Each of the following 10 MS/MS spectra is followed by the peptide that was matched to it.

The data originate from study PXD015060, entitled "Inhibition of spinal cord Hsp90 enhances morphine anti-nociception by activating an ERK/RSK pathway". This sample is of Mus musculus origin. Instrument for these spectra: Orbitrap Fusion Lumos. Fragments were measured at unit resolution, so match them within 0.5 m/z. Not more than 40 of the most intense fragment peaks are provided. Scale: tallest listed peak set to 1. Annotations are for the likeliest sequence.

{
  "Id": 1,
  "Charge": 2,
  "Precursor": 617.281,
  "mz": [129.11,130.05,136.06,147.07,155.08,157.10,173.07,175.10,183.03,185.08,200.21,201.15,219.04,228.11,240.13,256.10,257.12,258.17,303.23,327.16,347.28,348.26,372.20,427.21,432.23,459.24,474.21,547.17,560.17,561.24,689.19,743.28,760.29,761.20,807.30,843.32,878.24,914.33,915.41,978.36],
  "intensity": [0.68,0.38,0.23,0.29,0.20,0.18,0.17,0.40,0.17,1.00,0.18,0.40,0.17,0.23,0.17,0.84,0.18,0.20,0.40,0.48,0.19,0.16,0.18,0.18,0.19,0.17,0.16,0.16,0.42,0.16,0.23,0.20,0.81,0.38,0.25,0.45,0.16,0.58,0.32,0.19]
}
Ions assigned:
y1 +R 175.10
y3 +GA 303.23
y4 +E 432.23
y5 +Q 560.17
y6 +E 689.19
y7 +A 760.29
y9 +AM[Oxidation] 978.36
b2 +[Acetyl]-AA 185.08
b3 +A 256.10
b4 +A 327.16
b5 +M[Oxidation] 474.21
y7-17 743.28
b9-17 914.33
a2 or y1-18 157.10
a3 or y2-18 228.11
y5 M+1 561.24
y7 M+1 761.20
b9-17 M+1 915.41
Hits:
  [Acetyl]-AAAAM[Oxidation]AEQEGAR	0.99
Elemental formula: C48H80N16O20S; Organism: Mus musculus; Neutral mass: 1232.547 Da

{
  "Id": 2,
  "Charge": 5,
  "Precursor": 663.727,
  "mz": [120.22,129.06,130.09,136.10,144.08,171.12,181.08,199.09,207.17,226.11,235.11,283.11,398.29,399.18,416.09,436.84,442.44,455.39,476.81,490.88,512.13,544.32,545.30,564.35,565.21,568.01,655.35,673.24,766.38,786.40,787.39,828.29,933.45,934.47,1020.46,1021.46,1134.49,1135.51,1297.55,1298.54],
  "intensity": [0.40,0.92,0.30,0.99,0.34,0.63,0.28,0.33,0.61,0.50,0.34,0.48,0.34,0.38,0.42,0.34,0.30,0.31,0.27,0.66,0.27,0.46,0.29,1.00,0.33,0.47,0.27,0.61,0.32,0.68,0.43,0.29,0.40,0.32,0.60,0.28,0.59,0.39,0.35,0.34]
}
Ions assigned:
y3 +LRK 416.09
y4 +Q 544.32
y5 +E 673.24
y6 +L 786.40
y7 +F 933.45
y8 +S 1020.46
y9 +N 1134.49
y10 +Y 1297.55
y12(2+) +SF 766.38
b4(2+) 199.09
b5 +D 512.13
b8(2+) +FHL 455.39
b9(2+) +A 490.88
b10(2+) +M[Oxidation] 564.35
y1-18 129.06
y5-18 655.35
a2 144.08
y3-17 or b7(2+) 399.18
immonium Y 136.10
y6 M+1 787.39
y8 M+1 1021.46
y9 M+1 1135.51
y10 M+1 1298.54
Hits:
  GNKPDFHLAM[Oxidation]PTEQAESFYNSFLEQLRK as its M+1 isotope	0.99
Elemental formula: C148H221N39O46S; Organism: Mus musculus; Neutral mass: 3313.599 Da (M+1 peak)

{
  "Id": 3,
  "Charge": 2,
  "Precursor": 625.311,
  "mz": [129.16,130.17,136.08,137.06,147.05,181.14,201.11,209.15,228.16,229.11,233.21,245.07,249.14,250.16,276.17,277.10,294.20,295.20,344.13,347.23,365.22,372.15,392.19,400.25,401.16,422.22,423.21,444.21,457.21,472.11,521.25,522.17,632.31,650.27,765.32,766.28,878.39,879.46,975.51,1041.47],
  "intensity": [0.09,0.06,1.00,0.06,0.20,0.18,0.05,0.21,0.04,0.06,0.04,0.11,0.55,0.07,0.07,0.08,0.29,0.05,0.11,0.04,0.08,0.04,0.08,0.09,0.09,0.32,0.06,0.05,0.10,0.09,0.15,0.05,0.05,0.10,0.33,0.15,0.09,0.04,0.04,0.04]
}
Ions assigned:
y1 +K 147.05
y2 +F 294.20
y3 +A 365.22
y4 +G 422.22
y5 +V 521.25
y6 +E 650.27
y7 +D 765.32
y8 +I 878.39
y9 +Y 1041.47
b2 +[Ammonia-loss]-QP 209.15
b3 +Y 372.15
y1-18 129.16
y2-18 276.17
y2-17 277.10
y3-18 347.23
y6-18 632.31
a2 181.14
a3 344.13
a4 457.21
immonium Y 136.08
y4 M+1 423.21
y5 M+1 522.17
y7 M+1 766.28
y8 M+1 879.46
Hits:
  [Ammonia-loss]-QPYIDEVGAFK	0.99
Elemental formula: C59H84N12O18; Organism: Mus musculus; Neutral mass: 1248.607 Da

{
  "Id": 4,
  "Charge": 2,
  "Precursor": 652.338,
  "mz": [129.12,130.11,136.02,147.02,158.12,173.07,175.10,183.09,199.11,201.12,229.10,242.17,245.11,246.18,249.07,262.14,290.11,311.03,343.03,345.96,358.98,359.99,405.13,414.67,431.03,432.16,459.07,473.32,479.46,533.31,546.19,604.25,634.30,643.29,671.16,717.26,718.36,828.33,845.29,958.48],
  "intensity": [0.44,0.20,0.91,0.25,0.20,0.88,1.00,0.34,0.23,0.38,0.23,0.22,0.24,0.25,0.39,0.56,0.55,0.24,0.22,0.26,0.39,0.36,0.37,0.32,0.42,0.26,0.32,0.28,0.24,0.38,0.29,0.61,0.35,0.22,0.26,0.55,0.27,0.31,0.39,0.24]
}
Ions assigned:
y1 +R 175.10
y2 +D 290.11
y3 +D 405.13
y4 +K 533.31
y5 +A 604.25
y6 +L 717.26
y7 +Q 845.29
y8 +I 958.48
b2 +[Ammonia-loss]-QA 183.09
b3 +Y 345.96
b4 +I 459.07
y1-17 158.12
parent-18(2+) 643.29
immonium Y 136.02
y6 M+1 718.36
Hits:
  [Ammonia-loss]-QAYIQLAKDDR	0.99
Elemental formula: C57H90N16O19; Organism: Mus musculus; Neutral mass: 1302.661 Da

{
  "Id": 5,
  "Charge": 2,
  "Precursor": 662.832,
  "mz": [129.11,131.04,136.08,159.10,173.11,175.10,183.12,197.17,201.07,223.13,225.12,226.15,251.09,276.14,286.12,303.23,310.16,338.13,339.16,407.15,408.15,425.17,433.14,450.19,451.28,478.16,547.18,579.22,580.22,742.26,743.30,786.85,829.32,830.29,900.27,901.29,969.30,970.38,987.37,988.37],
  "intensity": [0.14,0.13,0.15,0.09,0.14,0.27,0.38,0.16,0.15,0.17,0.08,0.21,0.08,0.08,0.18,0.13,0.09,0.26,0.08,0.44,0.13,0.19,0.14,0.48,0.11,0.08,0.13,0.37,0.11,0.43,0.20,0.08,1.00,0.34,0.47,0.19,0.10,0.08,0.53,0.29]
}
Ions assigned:
y1 +R 175.10
y2 +Q 303.23
y3 +F 450.19
y4 +E 579.22
y5 +Y 742.26
y6 +S 829.32
y7 +A 900.27
y8 +S 987.37
b2 +[Ammonia-loss]-QL 225.12
b3 +L 338.13
b4 +S 425.17
y2-17 286.12
y3-17 433.14
y8-18 969.30
b4-18 407.15
b5-18 478.16
a2 197.17
a3 310.16
immonium Y 136.08
y3 M+1 451.28
y4 M+1 580.22
y5 M+1 743.30
y6 M+1 830.29
y7 M+1 901.29
y8 M+1 988.37
Hits:
  [Ammonia-loss]-QLLSASYEFQR	0.99
Elemental formula: C60H89N15O19; Organism: Mus musculus; Neutral mass: 1323.649 Da

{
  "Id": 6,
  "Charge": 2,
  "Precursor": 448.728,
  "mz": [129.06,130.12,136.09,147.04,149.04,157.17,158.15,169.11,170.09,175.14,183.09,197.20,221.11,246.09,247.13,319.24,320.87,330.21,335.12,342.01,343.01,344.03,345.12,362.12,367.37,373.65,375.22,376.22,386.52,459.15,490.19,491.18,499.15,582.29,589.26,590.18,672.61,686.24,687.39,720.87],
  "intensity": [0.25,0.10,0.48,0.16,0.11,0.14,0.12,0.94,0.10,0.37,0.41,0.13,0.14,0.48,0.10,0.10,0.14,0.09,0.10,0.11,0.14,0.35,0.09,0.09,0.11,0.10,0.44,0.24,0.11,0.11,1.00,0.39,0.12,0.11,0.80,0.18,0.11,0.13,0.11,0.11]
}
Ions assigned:
y1 +R 175.14
y2 +A 246.09
y3 +E 375.22
y4 +D 490.19
y5 +V 589.26
y6 +P 686.24
y6(2+) 344.03
y1-18 157.17
a2 183.09
y4 M+1 491.18
y5 M+1 590.18
Hits:
  [Ammonia-loss]-QVPVDEAR	0.99
Elemental formula: C38H61N11O14; Organism: Mus musculus; Neutral mass: 895.441 Da

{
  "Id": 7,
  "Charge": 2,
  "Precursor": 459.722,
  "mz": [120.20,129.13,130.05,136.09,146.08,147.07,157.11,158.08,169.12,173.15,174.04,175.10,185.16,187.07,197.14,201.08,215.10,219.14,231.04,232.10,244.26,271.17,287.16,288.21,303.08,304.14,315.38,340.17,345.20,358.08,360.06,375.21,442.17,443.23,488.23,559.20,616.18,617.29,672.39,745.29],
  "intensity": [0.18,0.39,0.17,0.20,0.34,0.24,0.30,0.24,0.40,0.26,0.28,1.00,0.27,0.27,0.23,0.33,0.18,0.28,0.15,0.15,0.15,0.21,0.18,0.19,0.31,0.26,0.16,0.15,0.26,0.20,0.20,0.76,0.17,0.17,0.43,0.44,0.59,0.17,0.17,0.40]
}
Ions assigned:
y1 +R 175.10
y2 +E 304.14
y3 +A 375.21
y4 +L 488.23
y5 +A 559.20
y6 +G 616.18
y7 +E 745.29
b1 +[Acetyl]-M 174.04
b2 +E 303.08
b3 +G 360.06
y1-18 157.11
a1 146.08
y6 M+1 617.29
Hits:
  [Acetyl]-MEGALAER	0.99
Elemental formula: C37H63N11O14S; Organism: Mus musculus; Neutral mass: 917.429 Da

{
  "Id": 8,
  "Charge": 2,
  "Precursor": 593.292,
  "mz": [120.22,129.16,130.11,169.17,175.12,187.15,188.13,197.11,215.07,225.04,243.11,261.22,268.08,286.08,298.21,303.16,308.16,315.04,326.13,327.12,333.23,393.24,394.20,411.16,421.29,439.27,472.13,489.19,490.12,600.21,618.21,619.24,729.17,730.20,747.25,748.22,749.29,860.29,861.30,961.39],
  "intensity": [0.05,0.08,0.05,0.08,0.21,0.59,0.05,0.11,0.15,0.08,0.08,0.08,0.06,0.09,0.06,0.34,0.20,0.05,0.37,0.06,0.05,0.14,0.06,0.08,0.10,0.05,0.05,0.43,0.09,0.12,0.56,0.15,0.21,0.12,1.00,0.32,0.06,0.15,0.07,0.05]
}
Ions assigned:
y1 +R 175.12
y2 +Q 303.16
y4 +GE 489.19
y5 +E 618.21
y6 +E 747.25
y7 +I 860.29
y8 +T 961.39
b2 +[Ammonia-loss]-QI 225.04
b3 +T 326.13
b4 +I 439.27
y2-17 286.08
y5-18 600.21
y6-18 729.17
b3-18 308.16
b4-18 421.29
a2 197.11
a3 298.21
a4 411.16
y4 M+1 490.12
y5 M+1 619.24
y6 M+1 748.22
y7 M+1 861.30
Hits:
  [Ammonia-loss]-QITIEEGEQR	0.99
Elemental formula: C49H80N14O20; Organism: Mus musculus; Neutral mass: 1184.569 Da

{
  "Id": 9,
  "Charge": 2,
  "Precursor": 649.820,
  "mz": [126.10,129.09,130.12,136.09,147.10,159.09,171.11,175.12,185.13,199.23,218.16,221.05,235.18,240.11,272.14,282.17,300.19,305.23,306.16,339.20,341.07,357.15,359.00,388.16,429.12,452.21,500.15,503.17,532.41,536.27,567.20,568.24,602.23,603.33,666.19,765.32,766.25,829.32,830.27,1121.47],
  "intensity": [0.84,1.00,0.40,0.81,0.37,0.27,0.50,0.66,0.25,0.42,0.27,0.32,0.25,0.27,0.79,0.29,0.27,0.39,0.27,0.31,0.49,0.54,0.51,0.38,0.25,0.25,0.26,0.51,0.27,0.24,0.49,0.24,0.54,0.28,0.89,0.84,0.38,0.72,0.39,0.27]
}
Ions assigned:
y1 +K 147.10
y2 +A 218.16
y3 +S 305.23
y5 +DM[Oxidation] 567.20
y6 +V 666.19
y7 +Y 829.32
y8(2+) +K[Acetyl] 500.15
b2 +IG 171.11
b3 +E 300.19
y1-18 129.09
b3-18 282.17
b9-18(2+) 532.41
a3 272.14
y4 or b4-18 452.21
immonium Y 136.09
y5 M+1 568.24
y7 M+1 830.27
Hits:
  IGEK[Acetyl]YVDM[Oxidation]SAK	0.99
Elemental formula: C56H91N13O20S; Organism: Mus musculus; Neutral mass: 1297.625 Da

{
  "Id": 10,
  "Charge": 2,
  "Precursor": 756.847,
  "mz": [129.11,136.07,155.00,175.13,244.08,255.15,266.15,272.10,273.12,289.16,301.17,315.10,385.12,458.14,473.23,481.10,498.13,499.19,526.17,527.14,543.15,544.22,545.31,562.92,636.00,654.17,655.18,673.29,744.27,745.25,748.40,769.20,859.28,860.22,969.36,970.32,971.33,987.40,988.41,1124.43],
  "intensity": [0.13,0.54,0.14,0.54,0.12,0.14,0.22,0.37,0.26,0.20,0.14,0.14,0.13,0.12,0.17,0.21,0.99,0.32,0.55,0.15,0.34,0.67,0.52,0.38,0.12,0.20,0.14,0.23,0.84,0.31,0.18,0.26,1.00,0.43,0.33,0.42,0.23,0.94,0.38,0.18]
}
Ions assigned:
y1 +R 175.13
y2 +N 289.16
y4 +AI 473.23
y5 +A 544.22
y6 +E 673.29
y7 +A 744.27
y8 +D 859.28
y9 +Q 987.40
y10 +H 1124.43
y10(2+) 562.92
b4 526.17
b5 +Q 654.17
b6 +D 769.20
b8 +AE 969.36
y2-17 272.10
a4 498.13
y3-17 or b6(2+) 385.12
immonium Y 136.07
b4 M+1 527.14
y7 M+1 745.25
y8 M+1 860.22
y9 M+1 988.41
Hits:
  [Ammonia-loss]-QNYHQDAEAAINR	0.99
Elemental formula: C63H93N21O23; Organism: Mus musculus; Neutral mass: 1511.679 Da